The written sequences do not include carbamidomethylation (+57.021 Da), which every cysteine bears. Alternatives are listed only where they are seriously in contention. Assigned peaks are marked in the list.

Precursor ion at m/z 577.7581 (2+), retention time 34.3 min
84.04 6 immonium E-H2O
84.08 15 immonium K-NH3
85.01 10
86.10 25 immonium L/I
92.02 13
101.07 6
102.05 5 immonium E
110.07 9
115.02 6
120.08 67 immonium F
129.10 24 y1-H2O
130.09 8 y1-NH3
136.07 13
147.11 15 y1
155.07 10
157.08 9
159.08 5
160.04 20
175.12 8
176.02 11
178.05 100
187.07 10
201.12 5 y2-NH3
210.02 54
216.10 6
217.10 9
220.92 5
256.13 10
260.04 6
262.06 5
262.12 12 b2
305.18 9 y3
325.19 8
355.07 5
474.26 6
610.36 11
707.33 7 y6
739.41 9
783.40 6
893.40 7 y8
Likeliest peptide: FNADCELSAK, 0.90
Modified residues: only the fixed ones
Formula: C48H75N13O18S
Mass error: -5.0 ppm
Matched intensity: 36%
Observed mass: 1153.502 Da

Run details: The study purifies postsynaptic density lattices from rat forebrain synaptic plasma membranes using different octylglucoside detergent concentrations, giving enriched-type and lean-type preparations. Shotgun proteomics of detergent-soluble and insoluble fractions identifies a minimum essential cytoskeleton, tubulin-based, and associated non-essential proteins. The sample: organism: Rattus norvegicus. The digesting enzyme was trypsin. Acquisition details: instrument Q Exactive, fragmentation HCD.